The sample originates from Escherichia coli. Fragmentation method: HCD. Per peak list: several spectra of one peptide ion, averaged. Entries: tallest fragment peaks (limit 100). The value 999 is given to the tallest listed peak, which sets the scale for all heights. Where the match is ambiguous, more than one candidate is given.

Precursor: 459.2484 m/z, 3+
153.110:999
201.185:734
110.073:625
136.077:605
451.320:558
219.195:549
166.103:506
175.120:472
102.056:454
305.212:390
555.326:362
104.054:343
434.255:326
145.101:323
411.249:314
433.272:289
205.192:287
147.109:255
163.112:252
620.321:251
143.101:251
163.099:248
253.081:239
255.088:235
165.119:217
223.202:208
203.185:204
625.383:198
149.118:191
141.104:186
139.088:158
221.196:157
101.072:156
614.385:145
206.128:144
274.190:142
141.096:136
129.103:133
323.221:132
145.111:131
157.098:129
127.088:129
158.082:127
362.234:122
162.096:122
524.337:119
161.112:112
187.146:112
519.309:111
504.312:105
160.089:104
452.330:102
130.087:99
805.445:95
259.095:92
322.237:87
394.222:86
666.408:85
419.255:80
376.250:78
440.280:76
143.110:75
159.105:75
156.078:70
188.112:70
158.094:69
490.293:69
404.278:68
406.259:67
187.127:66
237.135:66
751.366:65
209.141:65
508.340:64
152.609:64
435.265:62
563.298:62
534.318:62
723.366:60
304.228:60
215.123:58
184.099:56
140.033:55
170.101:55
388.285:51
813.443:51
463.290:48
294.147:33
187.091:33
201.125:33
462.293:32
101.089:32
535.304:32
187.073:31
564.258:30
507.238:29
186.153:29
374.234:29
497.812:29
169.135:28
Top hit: [iTRAQ8plex]-EEGMTIHVR (high)
Formula: C51[13C]7H98N17[15N]O18S | Calculated monoisotopic mass: 1374.7232 Da | Explained intensity: 26% | Bond coverage: 8 of 8 | Residues the ladder does not order: none
What each peak is:
- imm E, 102.056
- imm M, 104.054
- imm H, 110.073
- y1-NH3, 158.094
- y1, 175.120
- y3++, 206.128
- y2, 274.190
- tag ion, 305.212
- y3-NH3, 394.222
- a1, 406.259
- y3, 411.249
- b1, 434.255
- b1 13C, 435.265
- y4, 524.337
- a2, 535.304
- b2, 563.298
- b3, 620.321
- y5, 625.383
- a4, 723.366
- b4, 751.366
- y7, 813.443